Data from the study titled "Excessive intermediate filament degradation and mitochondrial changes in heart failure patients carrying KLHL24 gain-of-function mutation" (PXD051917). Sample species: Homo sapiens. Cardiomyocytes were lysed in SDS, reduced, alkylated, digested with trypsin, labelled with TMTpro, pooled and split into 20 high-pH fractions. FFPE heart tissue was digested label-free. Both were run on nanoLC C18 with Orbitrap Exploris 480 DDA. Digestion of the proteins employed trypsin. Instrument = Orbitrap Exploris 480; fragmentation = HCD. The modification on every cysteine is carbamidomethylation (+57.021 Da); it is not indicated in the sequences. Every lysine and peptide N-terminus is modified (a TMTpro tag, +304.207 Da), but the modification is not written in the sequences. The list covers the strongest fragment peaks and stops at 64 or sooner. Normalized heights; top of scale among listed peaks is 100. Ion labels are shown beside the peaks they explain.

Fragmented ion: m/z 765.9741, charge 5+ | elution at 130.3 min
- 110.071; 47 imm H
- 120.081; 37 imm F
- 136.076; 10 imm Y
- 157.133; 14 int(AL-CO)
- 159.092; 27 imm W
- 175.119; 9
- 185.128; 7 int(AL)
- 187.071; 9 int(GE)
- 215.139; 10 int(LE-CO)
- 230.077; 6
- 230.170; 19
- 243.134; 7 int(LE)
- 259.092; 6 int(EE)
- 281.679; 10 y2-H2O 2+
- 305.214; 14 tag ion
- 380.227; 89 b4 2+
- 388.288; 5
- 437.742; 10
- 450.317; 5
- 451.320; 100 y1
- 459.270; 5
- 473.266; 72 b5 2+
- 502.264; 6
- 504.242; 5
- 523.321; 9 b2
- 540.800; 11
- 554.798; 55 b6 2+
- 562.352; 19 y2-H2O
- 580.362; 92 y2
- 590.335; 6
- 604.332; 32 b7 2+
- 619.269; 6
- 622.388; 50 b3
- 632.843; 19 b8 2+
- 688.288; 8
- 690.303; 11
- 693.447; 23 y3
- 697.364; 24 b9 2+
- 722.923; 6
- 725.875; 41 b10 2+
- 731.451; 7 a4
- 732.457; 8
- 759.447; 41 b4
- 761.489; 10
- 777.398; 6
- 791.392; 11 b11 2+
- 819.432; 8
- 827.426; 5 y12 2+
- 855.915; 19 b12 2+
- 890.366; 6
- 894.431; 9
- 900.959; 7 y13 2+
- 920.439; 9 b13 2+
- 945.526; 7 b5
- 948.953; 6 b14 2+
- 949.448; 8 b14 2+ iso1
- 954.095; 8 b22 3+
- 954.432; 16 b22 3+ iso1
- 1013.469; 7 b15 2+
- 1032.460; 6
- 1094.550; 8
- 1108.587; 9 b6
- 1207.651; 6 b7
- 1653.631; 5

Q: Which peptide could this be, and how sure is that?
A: AFVHWYVGEGMEEGEFSEAREDMAALEK [very high]

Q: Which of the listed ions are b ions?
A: b2, b3, b4, b5, b6, b7, b8, b9, b10, b11, b12, b13, b14, b15 and b22.

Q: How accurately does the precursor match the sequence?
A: Theory gives m/z 765.9735; the error is then +0.8 ppm.

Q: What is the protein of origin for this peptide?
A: Tubulin alpha-1A chain (TUBA1A, Q71U36), residues 403 to 430 (other genes whose proteins hold it: 3).

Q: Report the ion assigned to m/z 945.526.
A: The identity of the m/z 945.526 peak is b5: the first 5 residues (AFVHW), charge 1+.